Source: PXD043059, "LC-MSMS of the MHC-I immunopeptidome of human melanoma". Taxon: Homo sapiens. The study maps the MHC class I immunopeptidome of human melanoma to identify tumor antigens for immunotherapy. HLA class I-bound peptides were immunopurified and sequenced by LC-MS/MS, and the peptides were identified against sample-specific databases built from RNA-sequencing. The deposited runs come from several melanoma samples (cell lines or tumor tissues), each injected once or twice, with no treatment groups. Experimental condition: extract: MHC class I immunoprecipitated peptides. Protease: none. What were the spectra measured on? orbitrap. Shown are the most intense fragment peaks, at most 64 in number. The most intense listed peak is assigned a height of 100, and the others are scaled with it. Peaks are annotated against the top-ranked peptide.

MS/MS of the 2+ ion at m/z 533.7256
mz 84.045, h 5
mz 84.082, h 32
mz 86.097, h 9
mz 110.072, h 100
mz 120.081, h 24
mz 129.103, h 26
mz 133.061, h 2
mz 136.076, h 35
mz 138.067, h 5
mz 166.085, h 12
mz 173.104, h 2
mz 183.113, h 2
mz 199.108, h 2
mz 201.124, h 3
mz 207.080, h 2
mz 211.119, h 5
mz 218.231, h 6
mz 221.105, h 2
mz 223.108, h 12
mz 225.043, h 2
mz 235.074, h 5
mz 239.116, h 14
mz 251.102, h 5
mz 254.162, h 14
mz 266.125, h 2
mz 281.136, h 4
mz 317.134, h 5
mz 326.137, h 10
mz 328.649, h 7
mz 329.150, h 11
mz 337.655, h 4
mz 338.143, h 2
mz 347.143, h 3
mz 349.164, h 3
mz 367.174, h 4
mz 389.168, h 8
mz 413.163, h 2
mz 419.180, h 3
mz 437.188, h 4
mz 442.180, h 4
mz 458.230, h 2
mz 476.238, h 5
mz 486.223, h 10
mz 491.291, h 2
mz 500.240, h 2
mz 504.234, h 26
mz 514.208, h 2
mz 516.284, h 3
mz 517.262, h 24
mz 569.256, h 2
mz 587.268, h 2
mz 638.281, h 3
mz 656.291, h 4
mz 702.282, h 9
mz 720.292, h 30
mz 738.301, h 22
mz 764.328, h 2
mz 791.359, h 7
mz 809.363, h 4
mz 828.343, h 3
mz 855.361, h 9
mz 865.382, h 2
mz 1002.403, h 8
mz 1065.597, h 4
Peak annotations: 166.085: y1 +F; 329.150: y2 +Y; 828.343: y7; 239.116: b2 +HT; 367.174: b4 +AG; 504.234: b5 +H; 326.137: b6(2+) +M(+15.99); 738.301: b7 +S; 865.382: y8-64; 221.105: b2-18; 349.164: b4-18; 486.223: b5-18; 587.268: b6-64; 317.134: b6-18(2+); 720.292: b7-18; 442.180: b8-18(2+); 211.119: a2; 476.238: a5; 207.080: internal M(+15.99)S-28; 223.108: internal SY-28; 235.074: internal M(+15.99)S; 251.102: internal SY; 266.125: internal AGH; 413.163: internal AGHM(+15.99); 110.072: imm H; 120.081: imm F; 136.076: imm Y
Leading candidate: HTAGHM(+15.99)SYF (confident)
Formula: C47H63N13O14S
Monoisotopic mass: 1065.4338 Da
Error: +2.7 ppm
Explained intensity: 61%
Backbone bonds with an ion: 6 of 8
Neutral mass: 1065.437 Da
Residues the ladder does not order: H1-T2, A3-G4